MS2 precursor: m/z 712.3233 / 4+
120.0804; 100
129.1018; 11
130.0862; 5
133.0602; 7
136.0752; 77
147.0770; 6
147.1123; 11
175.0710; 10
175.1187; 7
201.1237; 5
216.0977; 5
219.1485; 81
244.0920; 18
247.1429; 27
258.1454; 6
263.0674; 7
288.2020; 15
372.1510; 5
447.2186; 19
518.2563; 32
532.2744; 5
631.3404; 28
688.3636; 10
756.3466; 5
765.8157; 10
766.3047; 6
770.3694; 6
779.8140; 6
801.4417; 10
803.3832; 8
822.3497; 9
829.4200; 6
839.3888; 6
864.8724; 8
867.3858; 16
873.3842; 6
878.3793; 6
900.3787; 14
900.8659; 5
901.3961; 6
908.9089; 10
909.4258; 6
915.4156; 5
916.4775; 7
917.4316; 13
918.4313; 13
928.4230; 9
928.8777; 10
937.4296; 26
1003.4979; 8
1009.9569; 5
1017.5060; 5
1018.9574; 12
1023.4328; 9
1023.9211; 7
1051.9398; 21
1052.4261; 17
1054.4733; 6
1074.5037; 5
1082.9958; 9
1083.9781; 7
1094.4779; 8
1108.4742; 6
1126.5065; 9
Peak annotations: no assignments
Call: no confident match
Neutral mass: 2845.264 Da

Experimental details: Species: Homo sapiens. The sample: material: integrin adhesion complexes from keratinocytes; time: 72 h culture; extract: DTBP-crosslinked integrin adhesion complex isolation, in-gel trypsin digestion. Enzyme: trypsin. MS used: Q Exactive HF.